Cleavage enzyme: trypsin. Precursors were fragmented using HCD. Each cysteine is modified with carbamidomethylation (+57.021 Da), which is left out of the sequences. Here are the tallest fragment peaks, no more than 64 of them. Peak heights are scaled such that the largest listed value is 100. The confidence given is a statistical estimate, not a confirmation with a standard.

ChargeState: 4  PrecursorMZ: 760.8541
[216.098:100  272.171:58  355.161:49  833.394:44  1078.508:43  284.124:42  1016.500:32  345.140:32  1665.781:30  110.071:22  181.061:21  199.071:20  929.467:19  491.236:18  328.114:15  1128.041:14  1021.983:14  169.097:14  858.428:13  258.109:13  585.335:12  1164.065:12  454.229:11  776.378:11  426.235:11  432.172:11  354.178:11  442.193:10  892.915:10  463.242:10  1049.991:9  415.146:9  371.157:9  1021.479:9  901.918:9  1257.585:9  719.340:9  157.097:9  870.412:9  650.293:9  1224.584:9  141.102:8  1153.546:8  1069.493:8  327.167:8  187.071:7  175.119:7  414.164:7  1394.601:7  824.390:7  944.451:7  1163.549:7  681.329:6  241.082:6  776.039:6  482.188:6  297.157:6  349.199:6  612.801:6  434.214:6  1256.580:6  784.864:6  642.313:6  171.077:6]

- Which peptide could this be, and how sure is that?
  1. SQESPADAVGGPAAHPGGTEAHSAGSEALEPR, 99%

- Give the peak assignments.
  y1 (175.119), y2 (272.171), y5 (585.335), y8 (858.428), y9 (929.467), y10 (1016.500), y11 (1153.546), y12 (1224.584), y12^2 (612.801), y16^2 (784.864), y17 (1665.781), y17^2 (833.394), y18^2 (901.918), y21^2 (1021.479), y21^3 (681.329), y22^2 (1049.991), y23^2 (1078.508), y23^3 (719.340), y24^2 (1128.041), y25^2 (1163.549), y25^3 (776.039), y27^2 (1256.580), y28^3 (870.412), b2 (216.098), b3 (345.140), b4 (432.172), y17-H2O^2 (824.390), y18-H2O^2 (892.915), y23-H2O^2 (1069.493), b2-NH3 (199.071), b3-NH3 (328.114), b4-H2O (414.164), b4-NH3 (415.146), internal-PA-CO (141.102), internal-VG (157.097), internal-PA (169.097), internal-AD (187.071), internal-QE (258.109), internal-PAD (284.124), internal-GPAA (297.157), internal-PADA (355.161), internal-SPAD (371.157), internal-QESP (442.193), internal-PADAV (454.229), imm(H) (110.071), y25^3 isotope (776.378), y21^2 isotope (1021.983)

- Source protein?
  GATA-type zinc finger protein 1 (ZGLP1, P0C6A0), residues 175 to 206.

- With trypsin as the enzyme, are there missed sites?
  No.